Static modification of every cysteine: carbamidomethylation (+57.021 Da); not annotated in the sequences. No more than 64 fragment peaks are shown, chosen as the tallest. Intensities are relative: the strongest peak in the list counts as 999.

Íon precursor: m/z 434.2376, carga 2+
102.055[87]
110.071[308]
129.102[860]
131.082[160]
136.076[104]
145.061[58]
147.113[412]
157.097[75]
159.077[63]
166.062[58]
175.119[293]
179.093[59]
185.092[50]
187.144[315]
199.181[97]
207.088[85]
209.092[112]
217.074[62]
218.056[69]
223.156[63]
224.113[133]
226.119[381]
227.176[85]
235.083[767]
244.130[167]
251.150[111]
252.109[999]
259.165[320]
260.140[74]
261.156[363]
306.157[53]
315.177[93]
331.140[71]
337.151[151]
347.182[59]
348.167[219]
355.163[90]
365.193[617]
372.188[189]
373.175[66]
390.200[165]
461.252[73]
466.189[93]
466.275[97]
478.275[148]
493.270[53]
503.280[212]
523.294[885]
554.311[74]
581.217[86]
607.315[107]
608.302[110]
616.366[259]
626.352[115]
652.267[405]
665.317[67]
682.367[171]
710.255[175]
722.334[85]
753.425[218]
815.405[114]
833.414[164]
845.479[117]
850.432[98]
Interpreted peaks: imm. E = 102.06, imm. H = 110.07, y1-H2O = 129.10, y1 = 147.11, internal-LI-CO = 199.18, internal-HL-CO = 223.16, a2 = 224.11, internal-LI = 227.18, b2-NH3 = 235.08, y2-NH3 = 244.13, internal-HL = 251.15, b2 = 252.11, y2 = 261.16, b3-H2O = 347.18, b3-NH3 = 348.17, b3 = 365.19, y3-H2O = 372.19, y3-NH3 = 373.18, y3 = 390.20, b4-NH3 = 461.25, b4 = 478.28, y4 = 503.28, b5 = 607.32, y5 = 616.37, y6 = 753.43
Best candidate: NHLIENK
Est. probability: 99%
Molecular formula: C37H62N12O12
Error: -0.4 ppm
Intensity explained: 54%
Bonds covered: 6 of 6
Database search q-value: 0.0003
From protein: Uncharacterized protein (g.14322, A0A1B6EY59)
Position in protein: 185-191
Precursor neutral mass: 866.461 Da
Specificity: one end was not made by the enzyme

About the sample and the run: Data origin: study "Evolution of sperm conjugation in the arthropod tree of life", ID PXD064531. The sample: organism: Cuerna striata; material: spermatostyles (pooled from several males); extract: SDS-PAGE gel slice, in-gel tryptic digest; fraction: gel slice 4. Proteolytic enzyme: trypsin. MS/MS acquired on Orbitrap Fusion Lumos.